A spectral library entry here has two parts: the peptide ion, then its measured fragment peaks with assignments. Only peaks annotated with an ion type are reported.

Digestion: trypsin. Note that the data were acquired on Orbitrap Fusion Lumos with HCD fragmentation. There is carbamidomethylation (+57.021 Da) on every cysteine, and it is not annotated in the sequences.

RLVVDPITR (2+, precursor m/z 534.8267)
157.11,28 (y1-H2O)
158.09,19 (y1-NH3)
175.12,139 (y1)
259.14,58 (y2-NH3)
276.16,23 (y2)
468.33,26 (b4)
469.27,48 (y4-NH3)
486.30,999 (y4)
526.31,152 (precursor-NH3^2)
566.33,120 (b5-NH3)
583.35,926 (b5)
680.40,28 (b6)
700.39,24 (y6)
765.49,26 (a7)
793.49,43 (b7)
799.46,35 (y7)
894.54,27 (b8)
912.55,55 (y8)
Assignment confidence: almost certain, 99%